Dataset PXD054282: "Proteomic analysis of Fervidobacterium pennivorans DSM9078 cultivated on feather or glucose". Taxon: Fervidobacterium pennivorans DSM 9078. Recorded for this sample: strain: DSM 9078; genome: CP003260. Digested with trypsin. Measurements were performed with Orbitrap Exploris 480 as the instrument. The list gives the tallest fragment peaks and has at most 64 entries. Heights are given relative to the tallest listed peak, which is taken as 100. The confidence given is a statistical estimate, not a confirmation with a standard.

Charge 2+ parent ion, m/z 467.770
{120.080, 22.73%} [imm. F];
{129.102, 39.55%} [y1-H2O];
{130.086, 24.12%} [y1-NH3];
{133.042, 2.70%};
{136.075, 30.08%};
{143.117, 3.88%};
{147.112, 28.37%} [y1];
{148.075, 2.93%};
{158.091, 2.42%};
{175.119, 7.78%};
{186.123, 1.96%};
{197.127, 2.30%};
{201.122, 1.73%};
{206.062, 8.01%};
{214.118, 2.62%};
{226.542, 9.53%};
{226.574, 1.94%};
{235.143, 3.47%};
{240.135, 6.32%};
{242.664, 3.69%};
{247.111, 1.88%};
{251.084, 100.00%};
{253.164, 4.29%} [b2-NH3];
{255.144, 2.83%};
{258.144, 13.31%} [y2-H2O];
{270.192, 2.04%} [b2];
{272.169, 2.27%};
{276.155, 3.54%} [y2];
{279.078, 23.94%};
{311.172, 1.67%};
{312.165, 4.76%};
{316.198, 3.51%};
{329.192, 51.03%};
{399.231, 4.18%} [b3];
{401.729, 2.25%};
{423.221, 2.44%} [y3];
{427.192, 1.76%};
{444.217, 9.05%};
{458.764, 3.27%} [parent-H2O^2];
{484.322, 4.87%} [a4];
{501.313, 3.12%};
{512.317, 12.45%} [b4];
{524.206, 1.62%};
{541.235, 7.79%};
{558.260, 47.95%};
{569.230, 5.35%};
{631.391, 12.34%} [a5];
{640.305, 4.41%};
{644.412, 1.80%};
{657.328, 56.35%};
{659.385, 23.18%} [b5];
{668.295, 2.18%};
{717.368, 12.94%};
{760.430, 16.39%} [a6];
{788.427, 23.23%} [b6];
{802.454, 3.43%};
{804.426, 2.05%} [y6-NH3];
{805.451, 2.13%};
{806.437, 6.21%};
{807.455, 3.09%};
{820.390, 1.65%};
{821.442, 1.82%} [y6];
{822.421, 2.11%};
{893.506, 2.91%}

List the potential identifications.
1. IRELFEK - 99%

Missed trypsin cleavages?
1 skipped, after R2.

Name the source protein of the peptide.
Theronine dehydrogenase-like Zn-dependent dehydrogenase (Ferpe_0540, H9UAY5), residues 336 to 342.

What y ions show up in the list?
y1, y2, y3 and y6.